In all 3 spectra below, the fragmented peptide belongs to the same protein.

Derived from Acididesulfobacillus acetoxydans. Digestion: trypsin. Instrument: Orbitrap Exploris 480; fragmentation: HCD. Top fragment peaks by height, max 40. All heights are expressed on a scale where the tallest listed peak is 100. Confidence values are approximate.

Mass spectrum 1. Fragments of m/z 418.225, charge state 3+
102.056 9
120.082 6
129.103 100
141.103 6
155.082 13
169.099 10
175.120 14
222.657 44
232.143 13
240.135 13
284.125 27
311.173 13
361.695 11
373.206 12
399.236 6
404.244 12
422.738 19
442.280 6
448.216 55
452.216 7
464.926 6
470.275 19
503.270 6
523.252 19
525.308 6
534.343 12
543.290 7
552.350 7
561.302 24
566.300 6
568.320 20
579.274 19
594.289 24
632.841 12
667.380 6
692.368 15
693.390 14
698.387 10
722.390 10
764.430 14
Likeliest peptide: KSSFELLSEGR
How sure: 99%
Labelled peaks:
immonium E: 102.056
immonium F: 120.082
y1: 175.120
y2: 232.143
y4: 448.216
y5-H2O: 543.290
y5: 561.302
b5: 579.274
b6: 692.368

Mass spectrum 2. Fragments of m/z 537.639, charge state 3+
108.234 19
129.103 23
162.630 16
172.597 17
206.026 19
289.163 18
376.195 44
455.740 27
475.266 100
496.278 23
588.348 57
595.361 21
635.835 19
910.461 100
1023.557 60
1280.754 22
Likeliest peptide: RPELVEADIIVSGGR
How sure: 99%
Labelled peaks:
y3: 289.163
y4: 376.195
b8++: 455.740
y5: 475.266
b4: 496.278
y6: 588.348
b5: 595.361
b8: 910.461
b9: 1023.557

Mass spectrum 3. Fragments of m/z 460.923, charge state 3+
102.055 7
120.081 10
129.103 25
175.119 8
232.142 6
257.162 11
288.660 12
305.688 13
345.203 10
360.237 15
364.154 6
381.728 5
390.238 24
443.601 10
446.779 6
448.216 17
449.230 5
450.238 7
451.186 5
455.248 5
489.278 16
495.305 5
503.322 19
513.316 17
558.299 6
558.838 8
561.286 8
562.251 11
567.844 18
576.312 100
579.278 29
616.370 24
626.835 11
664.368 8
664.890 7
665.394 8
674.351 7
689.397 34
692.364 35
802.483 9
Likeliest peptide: KSSFELLSEGRK
How sure: 99%
Labelled peaks:
immonium E: 102.055
immonium F: 120.081
y1-H2O: 129.103
y5++: 288.660
y6++: 345.203
y3: 360.237
SFE internal: 364.154
b4: 450.238
SSFE internal: 451.186
p-NH3+++: 455.248
y4: 489.278
y5-H2O: 558.299
b5-NH3: 562.251
y5: 576.312
b5: 579.278
y11++: 626.835
a6: 664.368
b6-H2O: 674.351
y6: 689.397
b6: 692.364
y7: 802.483

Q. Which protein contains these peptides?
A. Electron transfer flavoprotein subunit alpha (DEACI_0460, A0A8S0WVS4).

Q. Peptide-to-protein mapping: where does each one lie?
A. KSSFELLSEGR (18-28), KSSFELLSEGRK (18-29), RPELVEADIIVSGGR (202-216).

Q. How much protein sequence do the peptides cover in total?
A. 27 of 329 residues covered (8%).